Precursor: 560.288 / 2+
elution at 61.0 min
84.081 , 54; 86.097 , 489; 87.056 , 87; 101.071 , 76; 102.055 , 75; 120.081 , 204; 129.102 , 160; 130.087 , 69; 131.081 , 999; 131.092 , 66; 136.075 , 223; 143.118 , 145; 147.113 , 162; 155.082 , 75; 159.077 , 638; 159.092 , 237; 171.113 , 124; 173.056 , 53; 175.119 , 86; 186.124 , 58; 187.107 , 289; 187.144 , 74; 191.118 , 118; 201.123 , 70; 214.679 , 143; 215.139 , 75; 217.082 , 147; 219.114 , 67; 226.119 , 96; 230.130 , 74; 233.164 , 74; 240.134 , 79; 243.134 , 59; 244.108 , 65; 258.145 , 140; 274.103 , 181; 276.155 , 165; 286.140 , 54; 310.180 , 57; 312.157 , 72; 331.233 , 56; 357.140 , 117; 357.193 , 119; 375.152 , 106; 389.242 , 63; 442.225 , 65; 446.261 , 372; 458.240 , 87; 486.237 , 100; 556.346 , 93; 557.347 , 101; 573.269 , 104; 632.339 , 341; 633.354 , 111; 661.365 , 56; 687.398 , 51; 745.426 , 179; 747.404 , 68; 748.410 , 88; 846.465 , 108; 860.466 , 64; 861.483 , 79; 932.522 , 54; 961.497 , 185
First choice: SADTLWGIQ[+0.9840]K, firm
Bonds covered: 8 of 9 | Stretches of unproven order: S1-A2
Peak assignments: 147.113 is y1 | 276.155 is y2 | 389.242 is y3 | 446.261 is y4 | 632.339 is y5 | 745.426 is y6 | 846.465 is y7 | 961.497 is y8 | 159.077 is b2 | 274.103 is b3 | 375.152 is b4 | 129.102 is y1-H2O | 130.087 is y1-NH3 | 258.145 is y2-H2O | 357.140 is b4-H2O | 131.081 is a2 | 143.118 is GI-CO internal | 171.113 is GI internal | 187.144 is TL-CO internal | 215.139 is TL internal | 217.082 is DT internal | 243.134 is IQ[+0.9840] internal | 244.108 is WG internal | 357.193 is LWG internal | 458.240 is TLWG internal | 486.237 is WGIQ[+0.9840] internal | 84.081 is K-NH3 immonium | 86.097 is L/I immonium | 159.092 is W immonium

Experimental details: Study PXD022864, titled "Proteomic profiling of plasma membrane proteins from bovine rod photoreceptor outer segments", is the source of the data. Organisms in this study: Bos taurus and Mus musculus. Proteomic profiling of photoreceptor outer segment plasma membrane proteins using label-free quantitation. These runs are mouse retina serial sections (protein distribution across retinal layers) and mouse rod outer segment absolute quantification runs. Sample conditions: material: retina serial section; section number: 3. Enzymatic digestion was performed using trypsin. The peptide ions were fragmented by HCD; the mass spectrometer was Q Exactive HF.